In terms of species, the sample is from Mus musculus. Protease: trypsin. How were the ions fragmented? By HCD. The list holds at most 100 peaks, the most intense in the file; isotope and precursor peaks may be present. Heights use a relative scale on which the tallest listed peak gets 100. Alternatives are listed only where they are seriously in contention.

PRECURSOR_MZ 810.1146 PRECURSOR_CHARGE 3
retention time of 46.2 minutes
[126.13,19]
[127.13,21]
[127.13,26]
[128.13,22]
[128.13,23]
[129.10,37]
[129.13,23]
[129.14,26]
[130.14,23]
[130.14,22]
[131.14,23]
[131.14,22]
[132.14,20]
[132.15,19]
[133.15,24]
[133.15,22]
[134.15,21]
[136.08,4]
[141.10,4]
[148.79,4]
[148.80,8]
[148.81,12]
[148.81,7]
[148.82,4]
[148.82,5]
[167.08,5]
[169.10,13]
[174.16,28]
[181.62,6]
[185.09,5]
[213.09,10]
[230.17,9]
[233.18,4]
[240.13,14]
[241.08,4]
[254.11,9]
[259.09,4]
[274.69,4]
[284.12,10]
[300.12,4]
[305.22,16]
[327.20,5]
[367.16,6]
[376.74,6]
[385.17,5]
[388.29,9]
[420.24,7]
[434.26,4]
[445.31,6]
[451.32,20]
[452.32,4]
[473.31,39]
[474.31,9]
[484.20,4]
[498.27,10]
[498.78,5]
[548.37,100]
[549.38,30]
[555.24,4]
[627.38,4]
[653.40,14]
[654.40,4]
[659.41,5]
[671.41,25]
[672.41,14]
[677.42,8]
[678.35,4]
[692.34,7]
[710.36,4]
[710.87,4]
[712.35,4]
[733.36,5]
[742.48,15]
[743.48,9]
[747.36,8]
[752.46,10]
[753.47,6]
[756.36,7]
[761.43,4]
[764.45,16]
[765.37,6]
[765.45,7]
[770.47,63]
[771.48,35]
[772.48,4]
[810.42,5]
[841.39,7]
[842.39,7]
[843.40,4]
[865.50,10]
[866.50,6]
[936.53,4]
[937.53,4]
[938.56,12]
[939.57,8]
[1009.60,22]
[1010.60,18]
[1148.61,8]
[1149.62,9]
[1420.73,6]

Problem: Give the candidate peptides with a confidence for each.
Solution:
#1 [+304.2071]-PAPTVPAAPSSPDATSEPK[+304.2071] (0.99)

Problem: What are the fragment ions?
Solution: y1 451.32; y2 548.37; y2^2 274.69; y3 677.42; y4 764.45; y5 865.50; y6 936.53; y8 1148.61; y11^2 710.36; b2 473.31; b4 671.41; b5 770.47; b7 938.56; b8 1009.60; y3-H2O 659.41; b4-H2O 653.40; b5-H2O 752.46; a2 445.31; a5 742.48; internal AP-CO 141.10; internal PS-H2O 167.08; internal AP 169.10; internal PS 185.09; internal PD 213.09; internal PAA 240.13; internal PDA 284.12; internal SPD 300.12; internal PDAT 385.17; internal PSSPD 484.20; internal PSSPDA 555.24; whole tag 305.22; reporter 126.13; reporter 127.13; reporter 127.13; reporter 128.13; reporter 128.13; reporter 129.13; reporter 129.14; reporter 130.14; reporter 130.14; reporter 131.14; reporter 131.14; reporter 132.14; reporter 132.15; reporter 133.15; reporter 133.15; reporter 134.15; y1 isotope 452.32; b2 isotope 474.31; y2 isotope 549.38; b4-H2O isotope 654.40; b4 isotope 672.41; y11^2 isotope 710.87; a5 isotope 743.48; b5-H2O isotope 753.47; y4 isotope 765.45; b5 isotope 771.48; b5 2nd isotope 772.48; y5 isotope 866.50; y6 isotope 937.53; b7 isotope 939.57; b8 isotope 1010.60; y8 isotope 1149.62

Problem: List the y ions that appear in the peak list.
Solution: y1, y2, y3, y4, y5, y6, y8 and y11.